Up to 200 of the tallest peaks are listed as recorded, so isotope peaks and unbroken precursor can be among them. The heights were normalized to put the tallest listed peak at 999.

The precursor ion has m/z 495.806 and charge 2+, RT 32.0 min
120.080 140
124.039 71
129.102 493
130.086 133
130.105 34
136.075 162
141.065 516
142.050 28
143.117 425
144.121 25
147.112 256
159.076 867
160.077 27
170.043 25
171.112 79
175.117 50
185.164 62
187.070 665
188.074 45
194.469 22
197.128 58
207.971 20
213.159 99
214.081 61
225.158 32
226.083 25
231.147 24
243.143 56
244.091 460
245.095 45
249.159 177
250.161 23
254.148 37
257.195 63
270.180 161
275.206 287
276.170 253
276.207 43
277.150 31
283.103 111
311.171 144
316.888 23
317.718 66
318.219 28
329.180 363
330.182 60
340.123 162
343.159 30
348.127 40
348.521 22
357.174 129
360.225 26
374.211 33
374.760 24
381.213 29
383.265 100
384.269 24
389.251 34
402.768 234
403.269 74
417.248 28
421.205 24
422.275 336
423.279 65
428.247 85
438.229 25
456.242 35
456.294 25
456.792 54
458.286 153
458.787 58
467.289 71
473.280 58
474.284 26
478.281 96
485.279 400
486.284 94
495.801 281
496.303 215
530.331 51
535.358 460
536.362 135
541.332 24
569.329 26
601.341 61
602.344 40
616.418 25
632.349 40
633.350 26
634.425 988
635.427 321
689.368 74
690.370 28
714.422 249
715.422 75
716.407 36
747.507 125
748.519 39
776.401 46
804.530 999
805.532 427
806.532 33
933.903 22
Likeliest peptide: GEGIVLFKK (confidence 90%)
Molecular formula: C47H79N11O12
Monoisotopic mass: 989.5910 Da
Explained intensity: 75%
Measured neutral mass: 989.597 Da
Order not shown by the fragments: none
Ions assigned: 120.080 imm F, 129.102 y1-H2O, 130.086 y1-NH3, 130.105 y1-H2O iso1, 143.117 internal GI-CO, 144.121 internal GI-CO iso1, 147.112 y1, 159.076 a2, 160.077 a2 iso1, 171.112 internal GI, 185.164 internal IV-CO, 187.070 b2, 188.074 b2 iso1, 213.159 internal IV, 226.083 b3-H2O, 244.091 b3, 245.095 b3 iso1, 257.195 y2-H2O, 270.180 internal GIV, 275.206 y2, 276.170 internal FK, 276.207 y2 iso1, 317.718 y5²⁺, 318.219 y5²⁺ iso1, 329.180 a4, 330.182 a4 iso1, 357.174 b4, 360.225 internal VLF, 383.265 internal GIVL, 384.269 internal GIVL iso1, 389.251 internal LFK, 402.768 y7²⁺, 403.269 y7²⁺ iso1, 422.275 y3, 423.279 y3 iso1, 428.247 a5, 438.229 b5-H2O, 456.242 b5, 458.286 y8-H2O²⁺, 458.787 y8-H2O²⁺ iso1, 467.289 y8²⁺, 495.801 parent²⁺, 496.303 parent²⁺ iso1, 535.358 y4, 536.362 y4 iso1, 541.332 a6, 569.329 b6, 634.425 y5, 635.427 y5 iso1, 747.507 y6, 804.530 y7, 805.532 y7 iso1, 806.532 y7 iso2

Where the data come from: Species: Caenorhabditis elegans. Recorded for this sample: material: embryos; treatment: heat stress (26 °C); extract: GFP-Trap immunoprecipitation. Digestion was done with trypsin. MS2 spectra: HCD, acquired on Orbitrap Exploris 480.